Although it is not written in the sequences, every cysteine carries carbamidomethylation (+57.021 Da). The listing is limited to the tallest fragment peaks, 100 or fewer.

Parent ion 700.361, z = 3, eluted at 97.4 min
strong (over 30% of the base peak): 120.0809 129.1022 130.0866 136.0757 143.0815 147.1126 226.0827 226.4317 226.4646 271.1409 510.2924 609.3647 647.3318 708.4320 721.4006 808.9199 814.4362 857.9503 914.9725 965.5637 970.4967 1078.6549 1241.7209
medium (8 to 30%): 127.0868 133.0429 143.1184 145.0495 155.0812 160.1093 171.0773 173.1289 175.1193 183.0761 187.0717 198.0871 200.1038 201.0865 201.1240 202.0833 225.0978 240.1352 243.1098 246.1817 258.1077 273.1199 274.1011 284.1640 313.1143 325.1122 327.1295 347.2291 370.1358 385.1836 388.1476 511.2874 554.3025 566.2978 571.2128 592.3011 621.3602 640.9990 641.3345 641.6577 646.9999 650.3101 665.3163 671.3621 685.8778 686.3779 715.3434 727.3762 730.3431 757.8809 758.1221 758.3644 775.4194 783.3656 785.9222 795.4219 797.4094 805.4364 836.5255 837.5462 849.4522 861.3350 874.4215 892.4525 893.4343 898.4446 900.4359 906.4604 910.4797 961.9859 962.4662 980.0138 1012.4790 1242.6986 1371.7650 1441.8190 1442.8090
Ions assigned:
129.1022: y1-H2O
143.0815: b2
914.9725: y16^2+
721.4006: y12^2+
136.0757: immonium Y
147.1126: y1
857.9503: y15^2+
965.5637: y8
814.4362: y14^2+
1241.7209: y10
1078.6549: y9
510.2924: y4
970.4967: y17-NH3^2+
271.1409: b3
609.3647: y5
130.0866: y1-NH3
708.4320: y6
836.5255: y7
906.4604: y16-NH3^2+
200.1038: AQ internal
347.2291: y3
246.1817: y2
621.3602: y10^2+
202.0833: NS internal
785.9222: y13^2+
183.0761: EA-H2O internal
243.1098: QN internal
187.0717: GE internal
258.1077: GEA internal
388.1476: NSGE internal
686.3779: y11^2+ M+1
685.8778: y11^2+
173.1289: TV-CO internal
805.4364: y14-H2O^2+
385.1836: b4
201.0865: EA internal
201.1240: TV internal
Peptide: AAQNSGEAEYIEKVVYTVK
Confidence: 99%
Elemental formula: C93H147N23O32; Monoisotopic mass: 2098.0582 Da; Share of listed intensity explained: 58%; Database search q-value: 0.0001; Protein: Laminin subunit beta-1 (LAMB1, P07942); Protein positions: 1662-1680; Taxon: Homo sapiens; Measured neutral mass: 2098.061 Da

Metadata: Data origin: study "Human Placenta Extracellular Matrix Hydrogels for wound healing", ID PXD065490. The sample under study is from Homo sapiens. Placental ECM proteins extracted, trypsin digested, C18 desalted; label-free reverse-phase nanoLC (Vanquish Neo) on Orbitrap Exploris 480 with FAIMS Pro. Experimental condition: material: decellularized placental extracellular matrix. For digestion, trypsin was used. The mass spectrometer was Orbitrap Exploris 480.